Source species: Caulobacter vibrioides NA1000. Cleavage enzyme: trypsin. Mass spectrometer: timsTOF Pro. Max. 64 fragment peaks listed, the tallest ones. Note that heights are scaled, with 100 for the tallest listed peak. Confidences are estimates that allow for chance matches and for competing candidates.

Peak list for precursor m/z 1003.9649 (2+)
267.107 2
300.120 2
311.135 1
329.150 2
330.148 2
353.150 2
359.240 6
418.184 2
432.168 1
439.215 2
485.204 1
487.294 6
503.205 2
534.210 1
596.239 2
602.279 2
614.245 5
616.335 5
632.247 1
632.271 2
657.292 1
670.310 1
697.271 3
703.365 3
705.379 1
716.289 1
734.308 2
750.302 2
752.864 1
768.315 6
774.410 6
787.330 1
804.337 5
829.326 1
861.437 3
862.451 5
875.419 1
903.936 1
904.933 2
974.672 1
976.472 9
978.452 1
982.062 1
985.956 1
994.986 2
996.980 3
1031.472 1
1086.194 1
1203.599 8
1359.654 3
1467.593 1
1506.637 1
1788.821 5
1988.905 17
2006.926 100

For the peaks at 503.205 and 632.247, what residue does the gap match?
The observed gap, 129.042, agrees with the residue mass of glutamate (E), 129.043.

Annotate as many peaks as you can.
359.240 y3 +ALR, 487.294 y4 +Q, 616.335 y5 +E, 703.365 y6 +S, 774.410 y7 +A, 861.437 y8 +S, 976.472 y9 +D, 1203.599 y11 +NL, 752.864 y14++ +ETA, 903.936 y17++ +QSS, 329.150 b3 +EAQ, 503.205 b5 +SS, 632.247 b6 +E, 804.337 b8 +TA, 1031.472 b10 +NL, 1788.821 y17-H2O, 311.135 b3-H2O, 485.204 b5-H2O, 614.245 b6-H2O, 2006.926 precursor

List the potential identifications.
EAQSSETANLDSASEQALR
Confidence: very strong, 99%